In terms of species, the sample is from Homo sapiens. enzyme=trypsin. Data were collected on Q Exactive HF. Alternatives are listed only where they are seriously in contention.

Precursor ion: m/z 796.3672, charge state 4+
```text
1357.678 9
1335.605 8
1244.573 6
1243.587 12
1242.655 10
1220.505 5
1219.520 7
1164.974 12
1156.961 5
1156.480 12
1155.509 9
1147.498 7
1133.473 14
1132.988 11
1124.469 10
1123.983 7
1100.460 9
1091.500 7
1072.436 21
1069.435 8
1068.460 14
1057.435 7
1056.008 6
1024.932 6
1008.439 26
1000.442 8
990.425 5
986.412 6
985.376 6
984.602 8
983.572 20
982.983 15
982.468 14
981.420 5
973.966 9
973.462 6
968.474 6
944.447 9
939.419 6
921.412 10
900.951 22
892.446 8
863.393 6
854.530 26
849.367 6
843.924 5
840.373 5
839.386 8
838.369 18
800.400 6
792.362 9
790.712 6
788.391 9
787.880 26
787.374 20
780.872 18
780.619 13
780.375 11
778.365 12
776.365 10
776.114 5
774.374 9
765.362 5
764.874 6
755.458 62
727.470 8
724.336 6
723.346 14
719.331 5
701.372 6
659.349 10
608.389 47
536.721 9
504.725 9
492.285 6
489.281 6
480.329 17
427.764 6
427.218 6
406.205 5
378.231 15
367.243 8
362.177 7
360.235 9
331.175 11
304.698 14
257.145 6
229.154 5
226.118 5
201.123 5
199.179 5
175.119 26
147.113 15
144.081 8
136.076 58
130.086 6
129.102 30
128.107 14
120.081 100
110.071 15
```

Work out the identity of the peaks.
y(1) +R = 175.119; y(3) +GK = 360.235; y(4) +E = 489.281; y(6) +SM(+15.99) = 723.346; y(6)++ = 362.177; y(7) +D = 838.369; y(9) +SM(+15.99) = 1072.436; y(9)++ = 536.721; y(10) +F = 1219.520; y(19)++ = 1100.460; y(20)++ +E = 1164.974; y(24)+++ = 939.419; b(3) +RPI = 367.243; b(4) +I = 480.329; b(5) +Q = 608.389; b(5)++ = 304.698; b(6) +F = 755.458; b(6)++ = 378.231; b(7) +V = 854.530; b(7)++ = 427.764; b(8) +E = 983.572; b(8)++ = 492.285; b(11) +SGD = 1242.655; b(12) +D = 1357.678; b(14)++ +KN = 800.400; b(15)++ +S = 843.924; b(16)++ +N = 900.951; b(17)++ +Y = 982.468; b(18)++ +F = 1056.008; y(6)-CH4SO = 659.349; y(7)-CH4SO = 774.374; y(8)-CH4SO = 921.412; y(9)-CH4SO = 1008.439; y(9)-CH4SO++ = 504.725; y(10)-CH4SO = 1155.509; y(20)-NH3++ = 1156.480; b(16)-NH3++ = 892.446; b(17)-H2O++ = 973.462; b(17)-NH3++ = 973.966; p-CH4SO++++ = 780.375; immonium F = 120.081; immonium Y = 136.076; p-CH4SO++++ isotope = 780.619; p-CH4SO++++ 2nd isotope = 780.872

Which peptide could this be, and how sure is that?
1) RPIIQFVESGDDKNSNYFSM(+15.99)DSM(+15.99)EGKR | 99%